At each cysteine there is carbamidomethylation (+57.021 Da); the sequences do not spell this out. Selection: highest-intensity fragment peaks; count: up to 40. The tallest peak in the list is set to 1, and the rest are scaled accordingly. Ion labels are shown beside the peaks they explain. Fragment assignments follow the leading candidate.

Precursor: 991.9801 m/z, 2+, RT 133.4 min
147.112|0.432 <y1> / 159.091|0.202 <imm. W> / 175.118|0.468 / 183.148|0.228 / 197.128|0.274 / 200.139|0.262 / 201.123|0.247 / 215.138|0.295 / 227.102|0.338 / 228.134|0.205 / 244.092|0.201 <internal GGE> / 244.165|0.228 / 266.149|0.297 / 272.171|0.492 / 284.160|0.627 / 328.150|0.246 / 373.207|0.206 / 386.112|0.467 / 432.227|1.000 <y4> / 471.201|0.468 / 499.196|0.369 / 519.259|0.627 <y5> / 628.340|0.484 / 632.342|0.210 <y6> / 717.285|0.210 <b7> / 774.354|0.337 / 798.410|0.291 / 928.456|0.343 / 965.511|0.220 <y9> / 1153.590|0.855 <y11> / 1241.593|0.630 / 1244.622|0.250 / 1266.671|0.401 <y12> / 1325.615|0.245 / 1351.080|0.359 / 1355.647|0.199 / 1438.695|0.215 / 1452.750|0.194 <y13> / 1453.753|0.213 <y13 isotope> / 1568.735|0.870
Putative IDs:
  TGGGEEWISTGLYLSPGMK: 90%
PTMs: none; Formula: C88H135N21O29S; Calculated mass: 1981.9455 Da; Backbone bonds with an ion: 8 of 18; Protein match: Si:ch211-210b2.2 (LOC115569421, A0A671THX7); Residues: 544-562; Taxon: Sparus aurata; Neutral mass: 1981.946 Da; Stretches of unproven order: T1-E6, S9-T10, G11-Y13, P16-M18

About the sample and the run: The origin of the sample is Sparus aurata. Sample details: material: skin mucus; treatment: hypoxia. The sample was digested using trypsin. For these measurements the instrument was Q Exactive.